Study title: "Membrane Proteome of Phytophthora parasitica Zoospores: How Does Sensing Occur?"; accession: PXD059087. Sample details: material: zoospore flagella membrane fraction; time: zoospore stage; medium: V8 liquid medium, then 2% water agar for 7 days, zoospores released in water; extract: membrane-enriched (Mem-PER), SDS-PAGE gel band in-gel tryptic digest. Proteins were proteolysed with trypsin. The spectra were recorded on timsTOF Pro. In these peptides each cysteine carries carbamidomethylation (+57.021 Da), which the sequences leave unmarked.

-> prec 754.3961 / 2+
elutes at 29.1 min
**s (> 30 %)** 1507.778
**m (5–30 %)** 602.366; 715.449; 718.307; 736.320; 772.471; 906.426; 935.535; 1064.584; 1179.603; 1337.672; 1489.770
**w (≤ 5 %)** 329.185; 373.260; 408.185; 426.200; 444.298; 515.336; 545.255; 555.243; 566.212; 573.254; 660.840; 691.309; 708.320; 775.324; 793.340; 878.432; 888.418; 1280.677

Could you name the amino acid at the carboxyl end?
R (arginine).

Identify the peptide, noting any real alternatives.
GLGTDEYGLSAAVVR
Chance of being right: 0.99

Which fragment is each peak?
* 373.260 = y3
* 444.298 = y4
* 515.336 = y5
* 602.366 = y6
* 715.449 = y7
* 772.471 = y8
* 935.535 = y9
* 1064.584 = y10
* 1179.603 = y11
* 1337.672 = y13
* 329.185 = b4
* 573.254 = b6
* 736.320 = b7
* 793.340 = b8
* 906.426 = b9
* 426.200 = b5-H2O
* 555.243 = b6-H2O
* 718.307 = b7-H2O
* 775.324 = b8-H2O
* 888.418 = b9-H2O
* 708.320 = a7
* 878.432 = a9
* 1507.778 = parent